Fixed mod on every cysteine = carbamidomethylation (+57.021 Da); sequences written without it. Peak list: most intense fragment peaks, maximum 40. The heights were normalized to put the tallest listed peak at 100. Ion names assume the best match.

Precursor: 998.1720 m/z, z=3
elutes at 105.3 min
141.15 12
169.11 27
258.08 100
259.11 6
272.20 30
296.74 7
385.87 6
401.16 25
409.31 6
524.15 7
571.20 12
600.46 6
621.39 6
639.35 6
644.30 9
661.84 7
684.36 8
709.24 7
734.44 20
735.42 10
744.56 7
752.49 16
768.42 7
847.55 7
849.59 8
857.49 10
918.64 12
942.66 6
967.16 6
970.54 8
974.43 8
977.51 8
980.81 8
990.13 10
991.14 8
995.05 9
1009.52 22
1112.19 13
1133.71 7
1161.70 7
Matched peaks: {"272.20": "y2 +PR", "401.16": "y3 +E", "258.08": "y4++ +L", "571.20": "y5 +G", "734.44": "y6 +Y", "847.55": "y7 +I", "918.64": "y8 +A", "1161.70": "y10 +NE", "644.30": "b5", "942.66": "b8-NH3", "735.42": "y6 M+1"}
What it could be:
1) [Carbamyl]-MKLDITTLDGGSAGSVELNEAIYGLEPR (25%)
2) MK[Carbamyl]LDITTLDGGSAGSVELNEAIYGLEPR (5%)
Neutral mass: 2991.494 Da

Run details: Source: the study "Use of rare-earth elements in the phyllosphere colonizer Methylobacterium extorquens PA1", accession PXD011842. The analysed material came from Methylorubrum extorquens PA1. The sample: strain: PA1; material: bacterial cells. The protease used was trypsin. The peptide ions were fragmented by HCD; the mass spectrometer was Orbitrap Fusion. The fragment scans are low resolution (about ±0.5 m/z).